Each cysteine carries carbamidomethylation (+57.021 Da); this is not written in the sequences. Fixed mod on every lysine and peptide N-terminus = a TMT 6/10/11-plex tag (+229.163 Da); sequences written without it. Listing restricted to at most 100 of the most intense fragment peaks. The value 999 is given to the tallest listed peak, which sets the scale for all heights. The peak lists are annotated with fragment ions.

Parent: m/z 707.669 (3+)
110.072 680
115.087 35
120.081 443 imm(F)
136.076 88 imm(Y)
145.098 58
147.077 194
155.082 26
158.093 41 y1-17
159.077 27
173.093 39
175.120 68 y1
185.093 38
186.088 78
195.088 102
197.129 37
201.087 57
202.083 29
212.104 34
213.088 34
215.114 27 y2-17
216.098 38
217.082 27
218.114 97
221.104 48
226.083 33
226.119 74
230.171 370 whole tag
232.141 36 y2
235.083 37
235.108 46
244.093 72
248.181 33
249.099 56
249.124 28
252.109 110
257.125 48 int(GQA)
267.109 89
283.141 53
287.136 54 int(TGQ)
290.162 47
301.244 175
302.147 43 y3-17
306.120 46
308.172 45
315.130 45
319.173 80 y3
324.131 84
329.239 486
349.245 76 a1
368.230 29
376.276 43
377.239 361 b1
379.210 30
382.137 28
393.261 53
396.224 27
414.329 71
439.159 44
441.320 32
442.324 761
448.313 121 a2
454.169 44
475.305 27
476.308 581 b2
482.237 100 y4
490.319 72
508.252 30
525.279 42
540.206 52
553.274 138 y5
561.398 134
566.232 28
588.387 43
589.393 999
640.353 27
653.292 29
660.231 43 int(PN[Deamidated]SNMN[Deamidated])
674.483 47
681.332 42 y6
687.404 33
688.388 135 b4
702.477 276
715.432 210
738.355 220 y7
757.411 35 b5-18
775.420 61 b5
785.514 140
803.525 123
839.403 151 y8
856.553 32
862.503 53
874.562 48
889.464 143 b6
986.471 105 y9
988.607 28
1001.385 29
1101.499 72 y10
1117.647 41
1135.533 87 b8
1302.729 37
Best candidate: FVPN[Deamidated]SNMN[Deamidated]FTGQAYSGR
Probability correct: 0.98
Calculated mass: 2119.9836 Da; Matched intensity: 35%; Bond coverage: 15 of 16; Organism: Mus musculus; Measured neutral mass: 2119.985 Da

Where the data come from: The material is from Mus musculus. Sample conditions: strain: C57BL/6J; material: pancreatic islets.